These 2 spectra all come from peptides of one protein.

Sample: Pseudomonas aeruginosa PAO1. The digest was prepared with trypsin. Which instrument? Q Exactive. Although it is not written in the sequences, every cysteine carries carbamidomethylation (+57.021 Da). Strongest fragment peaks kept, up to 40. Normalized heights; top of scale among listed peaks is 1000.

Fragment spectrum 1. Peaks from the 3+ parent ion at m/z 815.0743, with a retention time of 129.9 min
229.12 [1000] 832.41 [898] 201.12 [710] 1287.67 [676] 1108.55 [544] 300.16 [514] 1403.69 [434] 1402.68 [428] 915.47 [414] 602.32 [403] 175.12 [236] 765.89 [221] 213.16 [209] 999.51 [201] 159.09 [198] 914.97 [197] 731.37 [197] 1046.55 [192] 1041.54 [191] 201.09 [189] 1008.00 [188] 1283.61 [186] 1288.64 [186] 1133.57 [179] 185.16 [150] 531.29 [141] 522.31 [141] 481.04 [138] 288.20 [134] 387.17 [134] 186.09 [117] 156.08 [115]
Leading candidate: VEAEWANLKDGPSTLTEAEVQR [confident, 99%]
Ions assigned: 159.09 immonium W | 175.12 y1 | 186.09 int. AN | 201.09 int. EA | 201.12 a2 | 229.12 b2 | 300.16 b3 | 387.17 int. AEW | 531.29 y4 | 602.32 y5 | 731.37 y6 | 765.89 y14 2+ | 832.41 y7 | 914.97 y17 2+ | 915.47 y17 2+ M+1 | 1008.00 y18 2+ | 1041.54 b9 | 1046.55 y9 | 1133.57 y10 | 1287.67 y12 | 1402.68 y13 | 1403.69 y13 M+1

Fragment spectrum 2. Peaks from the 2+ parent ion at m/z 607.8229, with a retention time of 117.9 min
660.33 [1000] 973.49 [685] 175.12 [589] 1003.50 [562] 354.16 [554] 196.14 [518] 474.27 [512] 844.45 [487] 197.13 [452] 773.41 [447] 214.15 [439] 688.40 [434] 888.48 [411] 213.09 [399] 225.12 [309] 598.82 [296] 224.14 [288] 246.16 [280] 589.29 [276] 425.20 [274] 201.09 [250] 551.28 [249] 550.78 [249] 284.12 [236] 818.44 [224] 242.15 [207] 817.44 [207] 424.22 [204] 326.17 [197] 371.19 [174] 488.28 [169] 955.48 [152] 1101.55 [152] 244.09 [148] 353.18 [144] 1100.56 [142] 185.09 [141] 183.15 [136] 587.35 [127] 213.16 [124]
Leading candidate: QLEAIADLADR [confident, 99%]
Ions assigned: 175.12 y1 | 201.09 int. EA | 214.15 a2 | 224.14 b2-H2O | 225.12 b2-NH3 | 242.15 b2 | 353.18 b3-H2O | 354.16 b3-NH3 | 371.19 b3 | 424.22 b4-H2O | 425.20 b4-NH3 | 474.27 y4 | 589.29 y5 | 598.82 precursor-H2O 2+ | 660.33 y6 | 773.41 y7 | 844.45 y8 | 955.48 y9-H2O | 973.49 y9
Likely also present: LPDAETVLEAR/2 at m/z 607.32, with 246.16 y2 | 326.17 b3 | 488.28 y4 | 587.35 y5 | 688.40 y6 | 817.44 y7 | 888.48 y8 | 1003.50 y9 | 1100.56 y10

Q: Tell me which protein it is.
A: Sulfite reductase (cysI, Q9I2Q7).

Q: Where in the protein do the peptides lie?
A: VEAEWANLKDGPSTLTEAEVQR (267-288), QLEAIADLADR (355-365).

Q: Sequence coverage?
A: Sequence coverage: 33/552 residues, 6%.